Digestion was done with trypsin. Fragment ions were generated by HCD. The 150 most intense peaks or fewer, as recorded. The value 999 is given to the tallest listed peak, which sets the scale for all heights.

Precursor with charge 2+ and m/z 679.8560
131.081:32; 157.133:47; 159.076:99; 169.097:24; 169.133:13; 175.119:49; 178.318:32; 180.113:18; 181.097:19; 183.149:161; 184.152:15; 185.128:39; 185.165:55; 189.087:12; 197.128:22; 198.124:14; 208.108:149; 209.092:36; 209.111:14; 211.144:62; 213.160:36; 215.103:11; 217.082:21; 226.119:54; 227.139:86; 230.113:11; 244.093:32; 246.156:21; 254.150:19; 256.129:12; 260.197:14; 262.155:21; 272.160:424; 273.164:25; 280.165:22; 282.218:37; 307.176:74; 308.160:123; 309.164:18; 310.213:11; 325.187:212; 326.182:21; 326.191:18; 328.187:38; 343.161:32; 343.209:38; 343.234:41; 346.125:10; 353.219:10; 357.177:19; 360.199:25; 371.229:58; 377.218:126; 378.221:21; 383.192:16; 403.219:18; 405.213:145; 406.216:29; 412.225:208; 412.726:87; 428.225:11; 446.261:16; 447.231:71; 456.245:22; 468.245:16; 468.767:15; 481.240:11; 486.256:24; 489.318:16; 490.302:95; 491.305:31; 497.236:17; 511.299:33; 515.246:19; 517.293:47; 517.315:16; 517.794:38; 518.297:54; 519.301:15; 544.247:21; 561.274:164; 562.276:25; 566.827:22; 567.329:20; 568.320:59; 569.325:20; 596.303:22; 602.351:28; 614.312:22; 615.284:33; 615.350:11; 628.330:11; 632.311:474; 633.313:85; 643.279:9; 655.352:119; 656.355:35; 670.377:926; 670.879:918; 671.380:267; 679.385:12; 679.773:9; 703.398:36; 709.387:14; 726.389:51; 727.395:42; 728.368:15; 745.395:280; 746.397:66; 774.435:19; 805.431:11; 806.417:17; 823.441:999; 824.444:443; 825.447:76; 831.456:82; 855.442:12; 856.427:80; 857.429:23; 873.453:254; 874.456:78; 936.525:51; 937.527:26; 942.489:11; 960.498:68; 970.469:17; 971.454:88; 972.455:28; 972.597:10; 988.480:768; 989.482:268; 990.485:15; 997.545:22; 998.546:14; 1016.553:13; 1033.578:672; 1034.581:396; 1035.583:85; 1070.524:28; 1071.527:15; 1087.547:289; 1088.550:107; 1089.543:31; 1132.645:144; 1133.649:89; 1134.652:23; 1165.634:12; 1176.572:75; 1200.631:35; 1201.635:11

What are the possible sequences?
SALVDQLANSNAR [0.99]

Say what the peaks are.
ion	m/z
y1	175.119
y2	246.156
y3	360.199
y4	447.231
y5	561.274
y6	632.311
y7	745.395
y8	873.453
y9	988.480
y10	1087.547
y11	1200.631
b2	159.076
b3	272.160
b4	371.229
b5	486.256
b6	614.312
y5-NH3	544.247
y6-NH3	615.284
y7-NH3	728.368
y8-H2O	855.442
y8-NH3	856.427
y8-H2O(2+)	428.225
y9-H2O	970.469
y9-NH3	971.454
y10-NH3	1070.524
b3-H2O	254.150
b4-H2O	353.219
b5-H2O	468.245
b6-H2O	596.303
b7-H2O	709.387
a2	131.081
a4	343.234
internal-LVD	328.187
internal-VDQ	343.161
internal-DQL	357.177
internal-LVDQ	456.245
b3 M+1	273.164
y5 M+1	562.276
y6 M+1	633.313
y7 M+1	746.397
y8-NH3 M+1	857.429
y8 M+1	874.456
y9-NH3 M+1	972.455
y9 M+1	989.482
y9 M+2	990.485
y10-NH3 M+1	1071.527
y10 M+1	1088.550
y11 M+1	1201.635
Probable second peptide in the scan: QPVPLPASGPAPAR (2+), giving b2 226.119, b3 325.187, y3 343.209, y5 511.299, y6 568.320, y7 655.352, y8 726.389, y9 823.441, y10 936.525, y11 1033.578, y12 1132.645